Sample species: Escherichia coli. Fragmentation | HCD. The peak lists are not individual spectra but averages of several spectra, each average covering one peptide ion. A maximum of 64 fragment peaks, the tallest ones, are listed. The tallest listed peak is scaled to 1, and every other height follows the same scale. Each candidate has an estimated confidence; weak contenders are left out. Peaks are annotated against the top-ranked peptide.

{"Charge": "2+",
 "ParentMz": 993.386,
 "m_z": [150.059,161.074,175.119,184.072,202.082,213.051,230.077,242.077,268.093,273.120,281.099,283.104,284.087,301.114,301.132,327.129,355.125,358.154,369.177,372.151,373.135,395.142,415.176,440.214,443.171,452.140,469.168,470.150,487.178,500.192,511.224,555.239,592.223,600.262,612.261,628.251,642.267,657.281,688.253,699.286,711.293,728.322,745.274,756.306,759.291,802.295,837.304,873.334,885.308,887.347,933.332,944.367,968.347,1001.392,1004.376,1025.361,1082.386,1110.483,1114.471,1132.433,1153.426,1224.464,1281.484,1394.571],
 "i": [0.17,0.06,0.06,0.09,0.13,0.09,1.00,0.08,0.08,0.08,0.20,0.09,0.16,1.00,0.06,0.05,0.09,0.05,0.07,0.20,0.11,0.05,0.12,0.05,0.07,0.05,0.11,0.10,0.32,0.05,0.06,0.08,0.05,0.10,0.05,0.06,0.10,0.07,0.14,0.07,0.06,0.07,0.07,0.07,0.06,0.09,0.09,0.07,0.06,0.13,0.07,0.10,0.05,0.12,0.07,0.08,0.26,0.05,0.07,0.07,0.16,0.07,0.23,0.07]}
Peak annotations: 150.059 y1 | 281.099 y2 | 395.142 y4 | 885.308 y10 | 230.077 b2 | 301.114 b3 | 372.151 b4 | 487.178 b5 | 600.262 b6 | 657.281 b7 | 728.322 b8 | 213.051 b2-NH3 | 283.104 b3-H2O | 284.087 b3-NH3 | 355.125 b4-NH3 | 469.168 b5-H2O | 470.150 b5-NH3 | 711.293 b8-NH3 | 202.082 a2 | 273.120 a3 | 373.135 internal-DAAD
ID: NDAADLGAAGGM(cam)GGMGGMGGMM (prob. 50%) or NDAADLGAAGGMGGM(cam)GGMGGMM (prob. 25%) or NDAADLGAAGGMGGMGGM(cam)GGMM (prob. 20%)
Localization is not certain.
Source protein: Chaperonin GroEL (groEL, P0A6F5); Residues: 527-548; Organism: Escherichia coli